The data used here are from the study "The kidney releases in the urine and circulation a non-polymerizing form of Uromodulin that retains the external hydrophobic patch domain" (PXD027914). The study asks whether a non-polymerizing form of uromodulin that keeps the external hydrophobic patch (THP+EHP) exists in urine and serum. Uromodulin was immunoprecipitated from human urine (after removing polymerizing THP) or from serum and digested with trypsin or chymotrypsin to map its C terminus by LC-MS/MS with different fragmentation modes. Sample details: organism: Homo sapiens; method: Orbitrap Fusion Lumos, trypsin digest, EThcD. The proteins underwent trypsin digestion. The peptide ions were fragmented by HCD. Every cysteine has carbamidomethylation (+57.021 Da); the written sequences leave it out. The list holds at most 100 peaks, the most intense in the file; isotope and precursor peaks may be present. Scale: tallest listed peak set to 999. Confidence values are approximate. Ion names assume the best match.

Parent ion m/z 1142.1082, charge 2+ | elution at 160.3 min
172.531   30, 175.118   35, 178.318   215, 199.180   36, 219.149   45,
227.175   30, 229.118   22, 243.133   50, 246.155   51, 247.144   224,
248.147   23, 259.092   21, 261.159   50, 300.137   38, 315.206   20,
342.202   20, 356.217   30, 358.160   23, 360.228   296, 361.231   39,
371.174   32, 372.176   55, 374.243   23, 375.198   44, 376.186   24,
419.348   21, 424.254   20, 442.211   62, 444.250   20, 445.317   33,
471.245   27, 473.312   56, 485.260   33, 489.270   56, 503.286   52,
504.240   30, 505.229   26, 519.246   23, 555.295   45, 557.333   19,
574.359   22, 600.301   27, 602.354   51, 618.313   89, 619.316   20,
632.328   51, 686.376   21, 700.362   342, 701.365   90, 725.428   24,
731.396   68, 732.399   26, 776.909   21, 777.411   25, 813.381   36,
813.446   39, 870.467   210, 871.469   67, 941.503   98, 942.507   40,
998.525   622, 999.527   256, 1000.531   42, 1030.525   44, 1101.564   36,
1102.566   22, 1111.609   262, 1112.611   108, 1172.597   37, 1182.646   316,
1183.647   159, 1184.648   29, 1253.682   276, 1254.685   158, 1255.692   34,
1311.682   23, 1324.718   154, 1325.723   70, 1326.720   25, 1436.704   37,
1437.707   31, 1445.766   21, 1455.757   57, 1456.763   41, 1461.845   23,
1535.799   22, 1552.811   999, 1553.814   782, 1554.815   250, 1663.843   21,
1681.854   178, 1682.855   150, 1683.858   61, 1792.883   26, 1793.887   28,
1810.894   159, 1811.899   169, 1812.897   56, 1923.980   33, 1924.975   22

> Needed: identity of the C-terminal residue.
The residue is arginine (R).

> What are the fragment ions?
y1 = 175.118, int LI-CO = 199.180, a2 = 219.149, int LI = 227.175, int VE = 229.118, int IE = 243.133, y2 = 246.155, b2 = 247.144, b2 iso1 = 248.147, int EE = 259.092, int FL = 261.159, int PMA = 300.137, int LIE = 356.217, int VEE = 358.160, b3 = 360.228, b3 iso1 = 361.231, int PMAA = 371.174, int IEE = 372.176, int FLI = 374.243, y3 = 375.198, int PMAAA = 442.211, a4 = 445.317, b4 = 473.312, int LIEE = 485.260, int FLIE = 503.286, y4 = 504.240, int PMAAAI = 555.295, a5 = 574.359, b5 = 602.354, y6 = 700.362, y6 iso1 = 701.365, b6 = 731.396, b6 iso1 = 732.399, y16²⁺ = 776.909, y16²⁺ iso1 = 777.411, y7 = 813.446, y8 = 870.467, y8 iso1 = 871.469, y9 = 941.503, y9 iso1 = 942.507, y10 = 998.525, y10 iso1 = 999.527, y10 iso2 = 1000.531, b9 = 1030.525, b10 = 1101.564, b10 iso1 = 1102.566, y11 = 1111.609, y11 iso1 = 1112.611, b11 = 1172.597, y12 = 1182.646, y12 iso1 = 1183.647, y12 iso2 = 1184.648, y13 = 1253.682, y13 iso1 = 1254.685, y13 iso2 = 1255.692, y14 = 1324.718, y14 iso1 = 1325.723, y14 iso2 = 1326.720, y15 = 1455.757, y15 iso1 = 1456.763, y16-NH3 = 1535.799, y16 = 1552.811, y16 iso1 = 1553.814, y16 iso2 = 1554.815, y17-H2O = 1663.843, y17 = 1681.854, y17 iso1 = 1682.855, y17 iso2 = 1683.858, y18-H2O = 1792.883, y18-H2O iso1 = 1793.887, y18 = 1810.894, y18 iso1 = 1811.899, y18 iso2 = 1812.897, y19 = 1923.980, y19 iso1 = 1924.975

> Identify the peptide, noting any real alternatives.
- VFLIEEPMAAAIGAGLPVEEAR - almost certain

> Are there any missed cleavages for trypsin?
No, none.

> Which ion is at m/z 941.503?
m/z 941.503 is identified as y9, representing the last 9 residues (AGLPVEEAR), charge 1+.

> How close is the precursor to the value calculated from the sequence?
The error is +1.7 ppm relative to the theoretical m/z of 1142.1063.